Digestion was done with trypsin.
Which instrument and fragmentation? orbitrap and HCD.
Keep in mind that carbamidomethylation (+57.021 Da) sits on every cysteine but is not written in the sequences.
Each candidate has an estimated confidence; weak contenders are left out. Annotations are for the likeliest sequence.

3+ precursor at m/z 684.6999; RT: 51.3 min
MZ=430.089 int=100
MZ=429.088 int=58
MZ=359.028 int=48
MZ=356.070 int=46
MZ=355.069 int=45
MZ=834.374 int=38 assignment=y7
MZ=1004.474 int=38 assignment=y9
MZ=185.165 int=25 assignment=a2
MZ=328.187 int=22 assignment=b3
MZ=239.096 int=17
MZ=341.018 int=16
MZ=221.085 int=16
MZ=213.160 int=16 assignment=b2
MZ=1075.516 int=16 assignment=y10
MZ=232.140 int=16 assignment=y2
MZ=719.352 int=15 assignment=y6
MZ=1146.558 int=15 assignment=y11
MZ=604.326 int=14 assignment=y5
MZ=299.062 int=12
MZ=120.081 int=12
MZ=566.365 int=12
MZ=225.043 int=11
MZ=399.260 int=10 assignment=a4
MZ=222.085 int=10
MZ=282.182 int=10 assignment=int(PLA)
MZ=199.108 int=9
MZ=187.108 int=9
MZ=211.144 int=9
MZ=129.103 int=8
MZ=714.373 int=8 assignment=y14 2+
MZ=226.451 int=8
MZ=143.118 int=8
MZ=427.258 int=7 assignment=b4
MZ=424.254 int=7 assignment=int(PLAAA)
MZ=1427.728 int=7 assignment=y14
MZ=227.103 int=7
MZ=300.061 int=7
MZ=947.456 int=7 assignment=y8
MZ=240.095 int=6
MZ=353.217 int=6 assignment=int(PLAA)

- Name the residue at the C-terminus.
  Arginine, written R.

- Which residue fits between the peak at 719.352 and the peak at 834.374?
  The distance between the peaks is 115.022, which fits the residue mass of aspartate (D), 115.027.

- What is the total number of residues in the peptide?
  20 residues long.

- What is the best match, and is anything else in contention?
  - LVDVPTPLAAAGIDDCLVGR (prob. 0.99)

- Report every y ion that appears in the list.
  y2, y5, y6, y7, y8, y9, y10, y11 and y14.

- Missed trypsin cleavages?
  No missed sites.